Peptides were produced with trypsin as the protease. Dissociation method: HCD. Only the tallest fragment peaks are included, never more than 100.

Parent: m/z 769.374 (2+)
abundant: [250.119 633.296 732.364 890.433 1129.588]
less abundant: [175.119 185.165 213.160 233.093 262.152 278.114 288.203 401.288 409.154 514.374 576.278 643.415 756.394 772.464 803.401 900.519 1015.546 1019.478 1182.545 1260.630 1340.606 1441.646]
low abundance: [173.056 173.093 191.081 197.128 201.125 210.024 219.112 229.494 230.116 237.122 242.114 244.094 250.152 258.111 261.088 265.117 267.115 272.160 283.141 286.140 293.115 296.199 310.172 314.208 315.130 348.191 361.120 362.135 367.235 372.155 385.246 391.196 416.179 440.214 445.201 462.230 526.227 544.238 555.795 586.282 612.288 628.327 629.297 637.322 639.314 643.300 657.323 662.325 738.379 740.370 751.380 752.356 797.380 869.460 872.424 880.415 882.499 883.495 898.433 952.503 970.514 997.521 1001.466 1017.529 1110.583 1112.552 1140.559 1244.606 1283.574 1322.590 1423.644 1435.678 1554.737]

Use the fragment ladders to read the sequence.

Given a precursor m/z of 769.374 and a charge of 2+, the neutral mass equals 1536.733 Da.

y-ion ladder, read starting at the C-terminus, from H2O plus a proton (19.018):
y1 175.119: +156.101 = R
y2 288.203: +113.084 = L/I
y3 401.288: +113.085 = L/I
y4 514.374: +113.086 = L/I
y5 643.415: +129.041 = E
y6 772.464: +129.049 = E
y7 900.519: +128.055 = Q
y8 1015.546: +115.027 = D
y9 1129.588: +114.042 = N
y10 1260.630: +131.042 = M
Taking the last y ion from MH+ leaves 277.11 = a gap, perhaps N + Y

From a start of one proton (1.007), the b ions read from the N-terminal end:
b2 278.114: +277.107 = a gap, perhaps N + Y
b3 409.154: +131.040 = M

Sequence with mass gaps: {277.107}MNDQEELLLR. Read L as L or I.

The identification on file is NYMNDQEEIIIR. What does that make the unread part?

NY weighs 277.106, for the gap of 277.107.
Whole peptide: calculated 1536.724 Da, measured 1536.733.

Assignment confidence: 0.99
What each peak is: y(1) 175.119, a(2) 250.119, b(2)-NH3 261.088, b(2) 278.114, y(2) 288.203, int. MND 361.120, y(3) 401.288, b(3) 409.154, y(4) 514.374, y(5) 643.415, y(6) 772.464, y(7)-H2O 882.499, y(7)-NH3 883.495, y(7) 900.519, y(8) 1015.546, y(9)-NH3 1112.552, y(9) 1129.588, y(10) 1260.630